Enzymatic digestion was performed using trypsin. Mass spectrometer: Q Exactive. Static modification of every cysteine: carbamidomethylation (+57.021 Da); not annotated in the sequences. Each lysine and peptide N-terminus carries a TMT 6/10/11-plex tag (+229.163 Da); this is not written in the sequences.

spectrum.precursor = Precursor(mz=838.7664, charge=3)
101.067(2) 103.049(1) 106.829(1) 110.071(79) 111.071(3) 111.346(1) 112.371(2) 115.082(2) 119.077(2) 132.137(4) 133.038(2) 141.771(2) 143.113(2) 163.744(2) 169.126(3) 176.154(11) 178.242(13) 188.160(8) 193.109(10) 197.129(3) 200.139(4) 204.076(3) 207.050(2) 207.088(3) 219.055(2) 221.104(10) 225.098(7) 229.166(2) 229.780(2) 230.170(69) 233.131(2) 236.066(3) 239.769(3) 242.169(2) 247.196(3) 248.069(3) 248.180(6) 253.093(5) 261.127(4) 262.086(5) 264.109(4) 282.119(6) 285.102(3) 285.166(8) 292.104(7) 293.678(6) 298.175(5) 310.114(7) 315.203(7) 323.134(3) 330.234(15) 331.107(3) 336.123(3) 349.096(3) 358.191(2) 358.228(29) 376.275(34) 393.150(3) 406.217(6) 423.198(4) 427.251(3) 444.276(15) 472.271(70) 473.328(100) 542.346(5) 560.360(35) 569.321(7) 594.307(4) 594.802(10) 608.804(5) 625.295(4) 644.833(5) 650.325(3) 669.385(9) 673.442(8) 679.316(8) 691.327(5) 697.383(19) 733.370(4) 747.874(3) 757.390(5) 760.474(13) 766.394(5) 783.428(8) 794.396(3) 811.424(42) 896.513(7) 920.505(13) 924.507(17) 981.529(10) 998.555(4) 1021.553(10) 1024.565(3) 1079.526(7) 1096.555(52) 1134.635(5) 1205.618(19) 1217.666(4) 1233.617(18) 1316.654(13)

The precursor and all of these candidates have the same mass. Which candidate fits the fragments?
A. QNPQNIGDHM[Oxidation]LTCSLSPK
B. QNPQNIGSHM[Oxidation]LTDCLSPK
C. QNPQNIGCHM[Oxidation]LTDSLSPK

Candidate A: QNPQNIGDHM[Oxidation]LTCSLSPK. Series b and y, matched ions: 17 for A, 13 for B and 12 for C.

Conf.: 99%
Peaks accounted for:
mz,ion
110.07,immonium H
225.10,internal-DH-CO
230.17,cleaved tag
233.13,internal-M[Oxidation]L-CO
248.07,internal-CS
253.09,internal-DH
261.13,internal-M[Oxidation]L
262.09,internal-TC
285.10,internal-HM[Oxidation]
298.18,internal-LSP
310.11,internal-GDH
330.23,a1+
358.23,b1+
376.28,y1+
423.20,internal-IGDH
444.28,a2+
472.27,b2+
473.33,y2+
542.35,y3-H2O+
560.36,y3+
569.32,b3+
625.30,internal-PQNIGD
669.39,a4+
673.44,y4+
697.38,b4+
760.47,y5+
783.43,a5+
794.40,b5-NH3+
811.42,b5+
896.51,a6+
920.51,y6+
924.51,b6+
981.53,b7+
1021.55,y7+
1079.53,b8-NH3+
1096.56,b8+
1134.64,y8+
1205.62,a9+
1217.67,y9-CH4SO+
1233.62,b9+
1316.65,b10-CH4SO+